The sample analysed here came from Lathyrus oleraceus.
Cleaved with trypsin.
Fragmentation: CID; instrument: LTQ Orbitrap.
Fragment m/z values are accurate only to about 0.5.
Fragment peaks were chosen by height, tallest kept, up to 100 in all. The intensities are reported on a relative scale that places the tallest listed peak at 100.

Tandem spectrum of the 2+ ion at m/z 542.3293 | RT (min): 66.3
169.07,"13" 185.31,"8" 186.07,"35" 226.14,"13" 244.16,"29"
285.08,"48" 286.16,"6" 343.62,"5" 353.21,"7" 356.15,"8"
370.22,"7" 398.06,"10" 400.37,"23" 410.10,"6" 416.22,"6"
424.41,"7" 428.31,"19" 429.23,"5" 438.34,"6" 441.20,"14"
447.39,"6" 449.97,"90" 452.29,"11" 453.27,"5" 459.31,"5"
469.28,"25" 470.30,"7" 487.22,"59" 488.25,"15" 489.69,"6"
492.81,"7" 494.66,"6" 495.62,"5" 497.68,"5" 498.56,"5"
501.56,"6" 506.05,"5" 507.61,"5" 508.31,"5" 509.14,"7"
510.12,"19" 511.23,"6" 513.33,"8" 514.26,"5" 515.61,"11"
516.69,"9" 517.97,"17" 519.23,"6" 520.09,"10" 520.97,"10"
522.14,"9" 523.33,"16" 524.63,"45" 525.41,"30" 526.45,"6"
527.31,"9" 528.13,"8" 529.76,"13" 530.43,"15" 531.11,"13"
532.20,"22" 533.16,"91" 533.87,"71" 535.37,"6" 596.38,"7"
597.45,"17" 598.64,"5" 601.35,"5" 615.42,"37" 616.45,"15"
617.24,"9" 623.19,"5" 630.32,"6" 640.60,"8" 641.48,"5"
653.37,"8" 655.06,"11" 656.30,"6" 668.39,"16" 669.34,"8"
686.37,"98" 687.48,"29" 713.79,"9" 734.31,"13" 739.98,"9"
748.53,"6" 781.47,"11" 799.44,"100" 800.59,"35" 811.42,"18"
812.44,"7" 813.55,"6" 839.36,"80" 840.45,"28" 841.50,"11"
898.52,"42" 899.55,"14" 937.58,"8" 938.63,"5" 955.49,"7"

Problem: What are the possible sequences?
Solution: GQVIAKPGSVK
Estimated probability: 99%
Lower-ranked matches: n/a

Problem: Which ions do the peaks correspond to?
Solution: y5 at 487.22 | y5++ at 244.16 | y6 at 615.42 | y7 at 686.37 | y7++ at 343.62 | y8 at 799.44 | y8++ at 400.37 | y9 at 898.52 | y9++ at 449.97 | b2 at 186.07 | b3 at 285.08 | b4 at 398.06 | b10 at 937.58 | y7-H2O at 668.39 | y8-H2O at 781.47 | b2-NH3 at 169.07 | b5-NH3 at 452.29 | b8-NH3 at 734.31 | a4 at 370.22 | prec-H2O++ at 533.16 | y5 13C at 488.25 | y6 13C at 616.45 | y7 13C at 687.48 | y8 13C at 800.59 | y9 13C at 899.55 | b10 13C at 938.63

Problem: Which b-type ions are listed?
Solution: b2, b3, b4 and b10.

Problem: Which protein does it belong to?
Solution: Elongation factor Tu (KIW84_032255, A0A9D4XX16, Pisum sativum), residues 351 to 361.

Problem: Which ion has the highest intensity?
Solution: That peak, m/z 799.44, is y8: the last 8 residues (IAKPGSVK), charge 1+.